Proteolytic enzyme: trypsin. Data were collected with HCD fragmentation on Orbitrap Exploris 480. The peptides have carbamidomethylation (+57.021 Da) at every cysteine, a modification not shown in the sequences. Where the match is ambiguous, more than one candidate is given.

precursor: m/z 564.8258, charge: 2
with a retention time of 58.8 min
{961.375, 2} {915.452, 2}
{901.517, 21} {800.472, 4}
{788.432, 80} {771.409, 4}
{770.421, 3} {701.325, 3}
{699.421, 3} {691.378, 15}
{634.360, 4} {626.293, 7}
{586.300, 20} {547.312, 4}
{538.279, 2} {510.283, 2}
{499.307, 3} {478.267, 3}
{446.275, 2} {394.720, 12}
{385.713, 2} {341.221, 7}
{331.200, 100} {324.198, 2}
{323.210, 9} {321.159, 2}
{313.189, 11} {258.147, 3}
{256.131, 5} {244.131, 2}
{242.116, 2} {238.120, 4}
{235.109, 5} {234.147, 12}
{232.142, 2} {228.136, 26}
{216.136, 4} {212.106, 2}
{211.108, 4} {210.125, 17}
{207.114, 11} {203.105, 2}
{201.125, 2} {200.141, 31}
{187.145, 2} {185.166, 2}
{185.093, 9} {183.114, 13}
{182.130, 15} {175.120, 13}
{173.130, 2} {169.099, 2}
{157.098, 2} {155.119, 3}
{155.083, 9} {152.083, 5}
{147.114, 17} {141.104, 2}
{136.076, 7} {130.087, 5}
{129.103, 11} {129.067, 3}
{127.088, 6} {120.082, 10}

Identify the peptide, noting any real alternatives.
1. QVLPGSTASLR (near certain, 99%)

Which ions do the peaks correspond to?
{"127.088": "int PG-28", "155.083": "int PG", "173.130": "int SL-28", "175.120": "y_1", "183.114": "int SL-18", "200.141": "a_2", "201.125": "int SL", "210.125": "b_2-18", "211.108": "b_2-17", "228.136": "b_2", "242.116": "int PGS", "323.210": "b_3-18", "324.198": "b_3-17", "341.221": "b_3", "385.713": "y_8-18^2", "394.720": "y_8^2", "446.275": "y_4", "478.267": "b_5-17", "634.360": "y_6", "691.378": "y_7", "770.421": "y_8-18", "771.409": "y_8-17", "788.432": "y_8", "901.517": "y_9"}